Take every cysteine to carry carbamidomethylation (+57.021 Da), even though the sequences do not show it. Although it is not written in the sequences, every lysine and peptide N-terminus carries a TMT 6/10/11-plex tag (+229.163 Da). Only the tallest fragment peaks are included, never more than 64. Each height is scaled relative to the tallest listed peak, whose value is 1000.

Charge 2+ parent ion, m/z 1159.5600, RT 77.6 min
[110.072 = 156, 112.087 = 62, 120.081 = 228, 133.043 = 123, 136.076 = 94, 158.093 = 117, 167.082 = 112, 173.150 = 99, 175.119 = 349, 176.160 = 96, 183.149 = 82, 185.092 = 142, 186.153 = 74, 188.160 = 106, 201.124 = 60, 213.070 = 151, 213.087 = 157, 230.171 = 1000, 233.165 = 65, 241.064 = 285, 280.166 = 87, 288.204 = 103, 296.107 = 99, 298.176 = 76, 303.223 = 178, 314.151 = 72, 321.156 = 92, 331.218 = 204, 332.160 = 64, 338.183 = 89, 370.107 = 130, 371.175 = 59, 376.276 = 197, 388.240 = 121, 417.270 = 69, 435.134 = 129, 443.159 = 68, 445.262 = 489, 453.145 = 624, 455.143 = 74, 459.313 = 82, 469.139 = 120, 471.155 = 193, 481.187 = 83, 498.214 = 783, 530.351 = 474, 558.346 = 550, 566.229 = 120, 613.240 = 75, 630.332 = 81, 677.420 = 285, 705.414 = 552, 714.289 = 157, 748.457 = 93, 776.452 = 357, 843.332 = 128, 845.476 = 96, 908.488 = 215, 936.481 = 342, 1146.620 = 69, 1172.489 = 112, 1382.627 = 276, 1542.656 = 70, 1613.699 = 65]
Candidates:
#1 TGGLFACPLSLEETDCYR	0.99
Elemental formula: C97[13C]4H157N24[15N]O33S2
Bonds covered: 14 of 17
Precursor neutral mass: 2317.105 Da
Annotated peaks: 175.119 y1, 338.183 y2, 498.214 y3, 613.240 y4, 714.289 y5, 843.332 y6, 1172.489 y9, 1382.627 y11, 1542.656 y12, 1613.699 y13, 331.218 b1, 388.240 b2, 445.262 b3, 558.346 b4, 705.414 b5, 776.452 b6, 936.481 b7, 1146.620 b9, 158.093 y1-17, 321.156 y2-17, 481.187 y3-17, 303.223 a1, 417.270 a3, 530.351 a4, 677.420 a5, 748.457 a6, 908.488 a7, 201.124 LS internal, 280.166 PLS-18 internal, 298.176 PLS internal, 371.175 CPL internal, 112.087 R-17 immonium, 120.081 F immonium, 133.043 C(cam) immonium, 136.076 Y immonium, 230.171 cleaved tag

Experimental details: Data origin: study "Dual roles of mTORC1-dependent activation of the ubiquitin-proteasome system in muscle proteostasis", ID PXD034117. Sample organism: Mus musculus. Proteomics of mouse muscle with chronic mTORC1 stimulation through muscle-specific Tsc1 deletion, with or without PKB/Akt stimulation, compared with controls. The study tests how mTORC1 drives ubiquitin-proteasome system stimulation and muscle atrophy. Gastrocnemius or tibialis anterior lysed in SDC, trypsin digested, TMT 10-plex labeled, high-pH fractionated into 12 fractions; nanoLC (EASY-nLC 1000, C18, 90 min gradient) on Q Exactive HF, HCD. Experimental condition: material: skeletal muscle. Proteolysis was carried out with trypsin. Mass spectrometer used: Q Exactive HF.